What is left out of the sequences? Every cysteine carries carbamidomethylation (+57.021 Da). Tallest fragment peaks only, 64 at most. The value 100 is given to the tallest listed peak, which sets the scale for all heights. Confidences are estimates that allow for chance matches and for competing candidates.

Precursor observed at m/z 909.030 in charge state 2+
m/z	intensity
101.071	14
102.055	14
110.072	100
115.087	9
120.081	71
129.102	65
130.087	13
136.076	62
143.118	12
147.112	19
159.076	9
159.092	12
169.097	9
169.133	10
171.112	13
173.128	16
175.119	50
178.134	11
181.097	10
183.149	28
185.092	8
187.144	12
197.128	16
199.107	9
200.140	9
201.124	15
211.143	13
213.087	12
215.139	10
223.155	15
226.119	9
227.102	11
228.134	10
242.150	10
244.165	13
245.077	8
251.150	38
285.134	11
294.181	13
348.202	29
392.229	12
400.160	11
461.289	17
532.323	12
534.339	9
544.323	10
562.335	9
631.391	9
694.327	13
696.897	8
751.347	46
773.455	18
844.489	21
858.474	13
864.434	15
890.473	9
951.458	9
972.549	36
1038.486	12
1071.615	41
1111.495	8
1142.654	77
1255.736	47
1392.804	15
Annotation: 175.12 y1 +R, 773.46 y7, 844.49 y8 +A, 972.55 y9 +Q, 1071.62 y10 +V, 1142.65 y11 +A, 1255.74 y12 +L, 1392.80 y13 +H, 696.90 y13 2+, 215.14 b2 +LT, 562.34 b5 +PLH, 197.13 b2-H2O, 294.18 b3-H2O, 544.32 b5-H2O, 187.14 a2, 534.34 a5, 348.20 internal PLH, 461.29 internal PLHL, 532.32 internal PLHLA, 631.39 internal PLHLAV, 101.07 imm. Q, 102.06 imm. E, 110.07 imm. H
Possible sequences: {"LTPLHLAVQAGSEIIVR": "probable, 90%"}
Modifications: none
Cleavages seen: 9 of 16
Source protein: Rabankyrin-5 (ANKFY1, Q9P2R3)
Organism: Homo sapiens
Residues the ladder does not order: L1-T2, P3-L4, G11-V16

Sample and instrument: Biological source: Homo sapiens. Proteins were subjected to digestion with trypsin. Ions fragmented via HCD.